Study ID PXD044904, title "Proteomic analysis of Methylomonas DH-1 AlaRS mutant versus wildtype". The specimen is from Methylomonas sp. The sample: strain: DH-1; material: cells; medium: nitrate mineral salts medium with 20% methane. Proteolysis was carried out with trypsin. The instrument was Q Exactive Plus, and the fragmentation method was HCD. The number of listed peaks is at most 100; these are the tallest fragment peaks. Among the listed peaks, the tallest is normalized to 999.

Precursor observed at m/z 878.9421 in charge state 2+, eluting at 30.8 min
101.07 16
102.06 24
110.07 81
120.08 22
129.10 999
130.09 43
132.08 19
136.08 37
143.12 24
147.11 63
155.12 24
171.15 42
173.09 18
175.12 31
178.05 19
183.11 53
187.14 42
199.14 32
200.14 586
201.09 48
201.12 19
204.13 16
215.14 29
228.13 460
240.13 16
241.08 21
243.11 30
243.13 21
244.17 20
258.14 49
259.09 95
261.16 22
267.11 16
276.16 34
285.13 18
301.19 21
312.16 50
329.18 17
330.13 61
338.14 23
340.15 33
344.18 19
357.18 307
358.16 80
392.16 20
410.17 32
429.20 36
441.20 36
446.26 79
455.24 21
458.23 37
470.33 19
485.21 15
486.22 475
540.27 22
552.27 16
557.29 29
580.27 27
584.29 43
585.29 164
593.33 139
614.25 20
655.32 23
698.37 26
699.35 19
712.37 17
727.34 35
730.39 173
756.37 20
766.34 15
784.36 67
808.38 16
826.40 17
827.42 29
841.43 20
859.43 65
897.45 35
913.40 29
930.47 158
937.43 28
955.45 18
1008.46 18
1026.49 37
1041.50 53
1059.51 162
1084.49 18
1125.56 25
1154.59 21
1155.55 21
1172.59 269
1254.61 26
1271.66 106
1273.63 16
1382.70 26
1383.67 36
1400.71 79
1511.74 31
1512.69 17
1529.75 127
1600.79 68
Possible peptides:
1) (+57.02)-VAEEVLEAEHFGLEK, 0.90
Modifications: carbamidomethylation on the N-terminus
Formula: C78H121N19O27
Mass error: +1.0 ppm
Explained intensity: 81%
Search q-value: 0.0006
Order not fixed by the main ion series: G12-L13
Peak labels: 102.06 -> imm E; 110.07 -> imm H; 120.08 -> imm F; 129.10 -> a(1); 130.09 -> y(1)-NH3; 147.11 -> y(1); 173.09 -> internal-AE-CO; 200.14 -> a(2); 201.09 -> internal-AE; 215.14 -> internal-LE-CO; 228.13 -> b(2); 241.08 -> internal-EE-H2O; 243.13 -> internal-LE; 258.14 -> y(2)-H2O; 259.09 -> internal-EE; 267.11 -> internal-EH; 276.16 -> y(2); 285.13 -> internal-HF; 329.18 -> a(3); 330.13 -> internal-AEE; 338.14 -> internal-AEH; 340.15 -> internal-EEV-H2O; 357.18 -> b(3); 358.16 -> internal-EEV; 429.20 -> internal-AEEV; 446.26 -> y(4); 455.24 -> internal-HFGL; 458.23 -> a(4); 485.21 -> internal-AEHF; 486.22 -> b(4); 557.29 -> a(5); 585.29 -> b(5); 593.33 -> y(5); 698.37 -> b(6); 730.39 -> y(6); 756.37 -> y(13)-H2O++; 827.42 -> b(7); 859.43 -> y(7); 930.47 -> y(8); 1041.50 -> y(9)-H2O; 1059.51 -> y(9); 1154.59 -> y(10)-H2O; 1172.59 -> y(10); 1271.66 -> y(11); 1382.70 -> y(12)-H2O; 1400.71 -> y(12); 1511.74 -> y(13)-H2O; 1529.75 -> y(13); 1600.79 -> y(14)